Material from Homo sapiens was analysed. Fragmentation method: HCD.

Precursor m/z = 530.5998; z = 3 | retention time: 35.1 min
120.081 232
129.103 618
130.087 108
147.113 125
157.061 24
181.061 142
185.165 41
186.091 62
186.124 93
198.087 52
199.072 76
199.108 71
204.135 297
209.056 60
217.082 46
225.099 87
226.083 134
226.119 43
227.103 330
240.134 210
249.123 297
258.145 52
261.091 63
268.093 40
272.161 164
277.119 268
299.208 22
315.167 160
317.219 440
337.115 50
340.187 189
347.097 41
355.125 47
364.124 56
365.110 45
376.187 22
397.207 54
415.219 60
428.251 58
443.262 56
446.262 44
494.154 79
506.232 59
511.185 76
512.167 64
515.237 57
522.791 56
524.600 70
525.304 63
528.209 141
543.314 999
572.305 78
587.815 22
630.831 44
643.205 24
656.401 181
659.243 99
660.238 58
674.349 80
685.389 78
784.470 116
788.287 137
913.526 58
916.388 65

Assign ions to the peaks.
129.103 is y1-H2O | 130.087 is y1-NH3 | 147.113 is y1 | 186.124 is y2-H2O | 199.072 is int SE-H2O | 199.108 is int PE-CO | 204.135 is y2 | 217.082 is int SE | 225.099 is b2-H2O | 226.083 is b2-NH3 | 227.103 is int PE | 240.134 is int EK-H2O | 258.145 is int EK | 261.091 is int EM | 272.161 is y5^2 | 299.208 is y3-H2O | 317.219 is y3 | 340.187 is int IPE | 397.207 is int PEIG | 428.251 is y4-H2O | 446.262 is y4 | 515.237 is b9-H2O^2 | 522.791 is y9^2 | 524.600 is prec-H2O^3 | 525.304 is y5-H2O | 528.209 is b5-H2O | 543.314 is y5 | 630.831 is y11^2 | 656.401 is y6 | 659.243 is b6-H2O | 674.349 is y12^2 | 788.287 is b7-H2O | 916.388 is b8-H2O

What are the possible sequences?
#1 QNSSEMEKIPEIGK | high